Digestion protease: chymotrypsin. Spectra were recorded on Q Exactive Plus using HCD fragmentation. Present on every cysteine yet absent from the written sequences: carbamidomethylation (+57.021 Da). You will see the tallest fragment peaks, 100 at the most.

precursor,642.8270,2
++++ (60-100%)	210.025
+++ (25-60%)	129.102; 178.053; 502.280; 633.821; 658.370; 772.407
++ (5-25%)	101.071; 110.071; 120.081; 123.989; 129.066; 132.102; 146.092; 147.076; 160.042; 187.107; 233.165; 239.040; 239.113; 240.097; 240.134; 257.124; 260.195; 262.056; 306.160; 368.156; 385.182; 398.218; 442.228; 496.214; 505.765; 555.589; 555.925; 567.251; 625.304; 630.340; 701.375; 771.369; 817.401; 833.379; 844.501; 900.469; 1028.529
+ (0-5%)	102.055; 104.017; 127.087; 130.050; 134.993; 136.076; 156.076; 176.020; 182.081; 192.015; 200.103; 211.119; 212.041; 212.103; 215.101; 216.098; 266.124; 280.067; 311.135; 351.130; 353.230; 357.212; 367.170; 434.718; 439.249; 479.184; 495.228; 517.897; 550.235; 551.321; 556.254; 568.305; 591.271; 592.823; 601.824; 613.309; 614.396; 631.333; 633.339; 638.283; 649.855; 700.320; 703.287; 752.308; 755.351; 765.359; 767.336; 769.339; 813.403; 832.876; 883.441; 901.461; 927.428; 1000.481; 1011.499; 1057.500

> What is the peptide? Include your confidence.
QQQQAAQPVRM [0.99]

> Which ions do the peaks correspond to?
[(101.071, "a_1+"), (239.113, "b_2-H2O+"), (240.097, "b_2-NH3+"), (257.124, "b_2+"), (306.160, "y_2+"), (353.230, "internal PVR"), (367.170, "b_3-H2O+"), (368.156, "b_3-NH3+"), (385.182, "b_3+"), (442.228, "y_8-NH3++"), (495.228, "b_4-H2O+"), (496.214, "b_4-NH3+"), (502.280, "y_4+"), (567.251, "b_5-NH3+"), (568.305, "b_10++"), (613.309, "y_5-NH3+"), (630.340, "y_5+"), (633.821, "precursor-H2O++"), (638.283, "b_6-NH3+"), (701.375, "y_6+"), (765.359, "b_7-H2O+"), (772.407, "y_7+"), (883.441, "y_8-NH3+"), (900.469, "y_8+"), (1011.499, "y_9-NH3+"), (1028.529, "y_9+")]

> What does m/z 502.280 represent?
The identity of the m/z 502.280 peak is y_4+: the last 4 residues (PVRM), charge 1+.

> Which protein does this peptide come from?
Ubiquitin carboxyl-terminal hydrolase MINDY-1 (MINDY1, Q8N5J2), residues 425 to 435.

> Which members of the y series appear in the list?
y2, y4, y5, y6, y7, y8 and y9.

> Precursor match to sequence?
Theoretical m/z 642.8275; mass error -0.8 ppm.